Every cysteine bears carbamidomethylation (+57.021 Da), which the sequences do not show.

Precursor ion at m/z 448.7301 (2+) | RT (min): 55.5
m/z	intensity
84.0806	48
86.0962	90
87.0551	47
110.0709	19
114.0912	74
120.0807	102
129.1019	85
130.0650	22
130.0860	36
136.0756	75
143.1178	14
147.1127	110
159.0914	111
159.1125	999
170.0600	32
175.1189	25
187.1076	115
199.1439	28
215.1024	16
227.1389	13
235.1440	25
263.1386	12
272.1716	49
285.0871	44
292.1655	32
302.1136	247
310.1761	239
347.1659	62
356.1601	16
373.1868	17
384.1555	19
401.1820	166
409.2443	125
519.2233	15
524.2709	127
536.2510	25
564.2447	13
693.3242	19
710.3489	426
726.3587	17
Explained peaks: 159.1125 (a2), 710.3489 (y5), 302.1136 (int WD), 310.1761 (y2), 401.1820 (int VWD), 524.2709 (y4), 409.2443 (y3), 187.1076 (b2), 159.0914 (immonium W), 147.1127 (y1), 129.1019 (y1-H2O), 136.0756 (immonium Y), 347.1659 (y5-NH3++), 84.0806 (immonium K-NH3), 130.0860 (y1-NH3), 292.1655 (y2-H2O), 235.1440 (int VY-CO), 693.3242 (y5-NH3), 373.1868 (b3), 215.1024 (int DV), 564.2447 (int WDVY), 263.1386 (int VY)
Top candidate: SVWDVYK (0.99)
Mods: none
Calculated monoisotopic mass: 895.4440 Da
Precursor error: +1.9 ppm
Intensity explained: 83%
Bonds covered: 5 of 6
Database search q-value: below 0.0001
Protein: Eukaryotic initiation factor-3 subunit 10, putative (TGME49_201680, S8GP08)

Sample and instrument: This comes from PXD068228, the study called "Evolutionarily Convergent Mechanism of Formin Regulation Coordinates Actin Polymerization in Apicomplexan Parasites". The sample comes from Toxoplasma gondii ME49. Recorded for this sample: strain: ME49; extract: in-gel tryptic digest. Protein cleavage by trypsin. Acquisition instrument: Orbitrap Eclipse.